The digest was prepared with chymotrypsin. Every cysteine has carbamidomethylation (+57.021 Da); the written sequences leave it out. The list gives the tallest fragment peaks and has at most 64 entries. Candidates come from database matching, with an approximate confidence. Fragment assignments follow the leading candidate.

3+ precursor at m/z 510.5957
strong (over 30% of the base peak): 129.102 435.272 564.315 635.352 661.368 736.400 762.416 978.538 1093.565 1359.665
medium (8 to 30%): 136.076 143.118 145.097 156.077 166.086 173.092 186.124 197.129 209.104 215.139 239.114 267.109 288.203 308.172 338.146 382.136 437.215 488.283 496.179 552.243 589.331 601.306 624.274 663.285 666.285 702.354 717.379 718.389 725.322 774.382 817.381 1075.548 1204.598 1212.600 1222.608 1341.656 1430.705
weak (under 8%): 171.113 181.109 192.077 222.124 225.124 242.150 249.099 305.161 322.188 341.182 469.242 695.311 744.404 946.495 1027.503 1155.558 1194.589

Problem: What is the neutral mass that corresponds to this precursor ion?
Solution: The value is 1528.765 Da, the product of (m/z − 1.00728) and 3.

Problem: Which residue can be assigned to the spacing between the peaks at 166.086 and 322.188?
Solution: They sit 156.102 apart, and that matches arginine (R) (residue mass 156.101).

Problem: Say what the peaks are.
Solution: 166.086 -> y(1); 322.188 -> y(2); 435.272 -> y(3); 564.315 -> y(4); 635.352 -> y(5); 736.400 -> y(6); 978.538 -> y(9); 1093.565 -> y(10); 1222.608 -> y(11); 1359.665 -> y(12); 1430.705 -> y(13); 171.113 -> b(2); 308.172 -> b(3); 437.215 -> b(4); 552.243 -> b(5); 666.285 -> b(7); 305.161 -> y(2)-NH3; 718.389 -> y(6)-H2O; 1075.548 -> y(10)-H2O; 1204.598 -> y(11)-H2O; 1341.656 -> y(12)-H2O; 143.118 -> a(2); 145.097 -> TA-CO internal; 173.092 -> TA internal; 181.109 -> AH-CO internal; 186.124 -> GK internal; 209.104 -> AH internal; 239.114 -> HE-CO internal; 249.099 -> HE-H2O internal; 267.109 -> HE internal; 338.146 -> AHE internal; 382.136 -> HEN(deam) internal

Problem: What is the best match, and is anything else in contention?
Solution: VAHEN(deam)GGKTAEIRF
Confidence: confident
Runners-up: n/a

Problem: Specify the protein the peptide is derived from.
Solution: Lupus La protein (ssb-1, O01806), residues 260 to 273.

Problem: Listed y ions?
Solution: y1, y2, y3, y4, y5, y6, y9, y10, y11, y12 and y13.